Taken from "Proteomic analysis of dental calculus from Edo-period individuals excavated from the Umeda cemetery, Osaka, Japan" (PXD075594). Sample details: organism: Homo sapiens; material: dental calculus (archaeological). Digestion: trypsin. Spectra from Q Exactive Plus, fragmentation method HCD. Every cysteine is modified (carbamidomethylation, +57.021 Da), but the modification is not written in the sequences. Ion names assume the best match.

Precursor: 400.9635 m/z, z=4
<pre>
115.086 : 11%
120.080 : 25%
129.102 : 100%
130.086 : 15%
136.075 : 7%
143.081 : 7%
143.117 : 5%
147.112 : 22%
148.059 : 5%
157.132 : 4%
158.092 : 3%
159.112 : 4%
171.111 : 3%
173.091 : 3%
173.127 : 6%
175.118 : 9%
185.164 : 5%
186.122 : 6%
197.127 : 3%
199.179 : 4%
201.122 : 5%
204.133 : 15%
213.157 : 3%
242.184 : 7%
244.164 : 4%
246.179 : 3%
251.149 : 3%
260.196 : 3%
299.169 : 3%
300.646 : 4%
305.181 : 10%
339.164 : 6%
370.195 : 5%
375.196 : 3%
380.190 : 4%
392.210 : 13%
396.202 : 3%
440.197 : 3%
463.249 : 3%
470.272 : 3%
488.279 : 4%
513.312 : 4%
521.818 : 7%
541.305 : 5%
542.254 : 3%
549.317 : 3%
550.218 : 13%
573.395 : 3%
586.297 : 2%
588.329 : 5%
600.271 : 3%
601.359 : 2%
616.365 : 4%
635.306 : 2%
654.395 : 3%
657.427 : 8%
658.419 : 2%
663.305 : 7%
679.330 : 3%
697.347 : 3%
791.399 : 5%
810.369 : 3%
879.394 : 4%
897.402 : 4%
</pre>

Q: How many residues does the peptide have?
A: The peptide is 15 residues long.

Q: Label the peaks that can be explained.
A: 147.112 -> y1 | 204.133 -> y2 | 305.181 -> y3 | 392.210 -> y4 | 463.249 -> y5 | 697.347 -> y7 | 242.184 -> b2 | 791.399 -> b7 | 396.202 -> b7^2 | 129.102 -> y1-18 | 130.086 -> y1-17 | 186.122 -> y2-18 | 679.330 -> y7-18 | 380.190 -> int. EHI | 550.218 -> int. PGEEH | 663.305 -> int. PGEEHI | 120.080 -> imm F

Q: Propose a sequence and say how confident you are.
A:
  IKPGEEHIFSASTGK (99%)